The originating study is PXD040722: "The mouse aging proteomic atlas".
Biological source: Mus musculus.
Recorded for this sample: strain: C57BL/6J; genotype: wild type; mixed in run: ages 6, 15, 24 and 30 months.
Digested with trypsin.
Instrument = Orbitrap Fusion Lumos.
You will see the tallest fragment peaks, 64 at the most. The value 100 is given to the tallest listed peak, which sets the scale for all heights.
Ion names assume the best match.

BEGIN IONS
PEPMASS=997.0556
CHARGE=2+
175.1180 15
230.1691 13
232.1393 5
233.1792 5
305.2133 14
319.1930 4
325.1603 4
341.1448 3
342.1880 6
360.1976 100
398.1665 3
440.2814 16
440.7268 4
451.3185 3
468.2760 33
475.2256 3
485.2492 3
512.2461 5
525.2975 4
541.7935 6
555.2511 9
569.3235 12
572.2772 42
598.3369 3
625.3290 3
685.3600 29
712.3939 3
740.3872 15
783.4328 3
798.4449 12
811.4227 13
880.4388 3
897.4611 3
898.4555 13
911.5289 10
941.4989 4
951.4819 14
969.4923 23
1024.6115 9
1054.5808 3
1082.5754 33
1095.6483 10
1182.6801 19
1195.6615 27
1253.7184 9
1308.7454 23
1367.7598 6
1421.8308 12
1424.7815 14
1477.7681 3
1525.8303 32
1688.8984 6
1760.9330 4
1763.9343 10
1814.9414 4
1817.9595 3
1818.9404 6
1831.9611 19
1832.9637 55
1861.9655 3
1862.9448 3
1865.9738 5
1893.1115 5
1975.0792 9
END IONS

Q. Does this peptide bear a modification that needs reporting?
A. Yes, as follows: a TMTpro tag on the N-terminus.

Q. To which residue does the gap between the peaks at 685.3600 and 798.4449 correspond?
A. The spacing of 113.0849 matches leucine or isoleucine (L/I), whose residue mass is 113.0841.

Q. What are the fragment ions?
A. 175.1180: y1, 232.1393: y2, 360.1976: y3, 475.2256: y4, 572.2772: y5, 685.3600: y6, 798.4449: y7, 911.5289: y8, 1024.6115: y9, 1095.6483: y10, 1182.6801: y11, 1253.7184: y12, 1367.7598: y13, 1424.7815: y14, 1525.8303: y15, 468.2760: b1, 569.3235: b2, 740.3872: b4, 811.4227: b5, 898.4555: b6, 969.4923: b7, 1082.5754: b8, 1195.6615: b9, 1308.7454: b10, 1421.8308: b11, 342.1880: y3-H2O, 555.2511: y5-NH3, 880.4388: b6-H2O, 951.4819: b7-H2O, 440.2814: a1, 712.3939: a4, 783.4328: a5, 941.4989: a7, 1054.5808: a8, 341.1448: internal-PDQ, 398.1665: internal-PDQG, 305.2133: intact tag

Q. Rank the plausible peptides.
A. [+304.2071]-YTGNASALLILPDQGR [0.99]

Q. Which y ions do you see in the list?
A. y1, y2, y3, y4, y5, y6, y7, y8, y9, y10, y11, y12, y13, y14 and y15.

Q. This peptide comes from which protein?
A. Serine protease inhibitor A3K (Serpina3k, P07759), residues 267 to 282.

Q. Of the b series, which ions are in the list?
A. b1, b2, b4, b5, b6, b7, b8, b9, b10 and b11.